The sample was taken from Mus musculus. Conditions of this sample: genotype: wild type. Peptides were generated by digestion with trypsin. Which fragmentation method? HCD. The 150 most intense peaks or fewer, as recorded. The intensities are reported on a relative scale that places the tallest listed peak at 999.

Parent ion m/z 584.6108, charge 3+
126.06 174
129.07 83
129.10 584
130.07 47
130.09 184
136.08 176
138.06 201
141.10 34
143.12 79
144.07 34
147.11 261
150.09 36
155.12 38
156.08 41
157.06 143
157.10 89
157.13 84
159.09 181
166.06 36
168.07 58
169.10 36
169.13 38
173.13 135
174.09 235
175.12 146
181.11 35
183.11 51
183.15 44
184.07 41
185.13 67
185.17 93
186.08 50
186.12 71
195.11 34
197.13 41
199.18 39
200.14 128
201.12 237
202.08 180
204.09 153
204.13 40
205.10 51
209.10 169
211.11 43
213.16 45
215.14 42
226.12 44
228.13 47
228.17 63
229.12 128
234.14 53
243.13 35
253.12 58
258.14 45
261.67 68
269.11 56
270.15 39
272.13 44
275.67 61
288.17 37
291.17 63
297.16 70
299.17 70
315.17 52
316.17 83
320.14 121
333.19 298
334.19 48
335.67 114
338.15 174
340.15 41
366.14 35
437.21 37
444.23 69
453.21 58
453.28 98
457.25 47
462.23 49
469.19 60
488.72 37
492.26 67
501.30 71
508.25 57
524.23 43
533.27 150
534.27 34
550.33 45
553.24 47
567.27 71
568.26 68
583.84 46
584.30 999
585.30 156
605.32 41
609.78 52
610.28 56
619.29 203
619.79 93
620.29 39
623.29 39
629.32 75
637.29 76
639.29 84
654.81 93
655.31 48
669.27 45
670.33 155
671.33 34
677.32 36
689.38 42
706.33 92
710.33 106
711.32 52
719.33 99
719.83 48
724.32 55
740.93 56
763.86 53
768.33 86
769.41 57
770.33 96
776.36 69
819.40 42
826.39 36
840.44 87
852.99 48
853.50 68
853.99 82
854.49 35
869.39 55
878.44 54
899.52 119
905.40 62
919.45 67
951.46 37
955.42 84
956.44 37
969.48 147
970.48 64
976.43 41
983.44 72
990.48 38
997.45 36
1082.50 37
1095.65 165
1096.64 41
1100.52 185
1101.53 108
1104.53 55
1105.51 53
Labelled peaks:
147.11 y1 +K
333.19 y2 +W
462.23 y3 +E
533.27 y4 +A
670.33 y5 +H
335.67 y5^2
769.41 y6 +V
840.44 y7 +A
969.48 y8 +E
1100.52 y9 +M
619.29 y10^2 +H
654.81 y11^2 +A
719.33 y12^2 +E
819.40 y14^2 +SI
202.08 b2 +NS
315.17 b3 +I
1082.50 b10
610.28 b11^2 +H
710.33 b13^2 +AE
129.10 y1-18
130.09 y1-17
316.17 y2-17
444.23 y3-18
951.46 y8-18
184.07 b2-18
297.16 b3-18
637.29 b12-17^2
174.09 a2
320.14 int. EAH-18
338.15 int. EAH
340.15 int. AHM
437.21 int. EAVH
469.19 int. EAHM
524.23 int. HAEW
159.09 imm(W)
334.19 y2 isotope
534.27 y4 isotope
619.79 y10^2 isotope
620.29 y10^2 2nd isotope
655.31 y11^2 isotope
671.33 y5 isotope
719.83 y12^2 isotope
970.48 y8 isotope
1101.53 y9 isotope
ID: NSIEAHMEAVHAEWK (confidence 99%)
Molecular formula: C76H114N22O24S
Theoretical neutral mass: 1750.8097 Da
Share of listed intensity explained: 38%
Backbone bonds with an ion: 14 of 14
Source protein: Periplakin (Ppl, Q9R269)
Taxon: Mus musculus
Observed mass: 1750.811 Da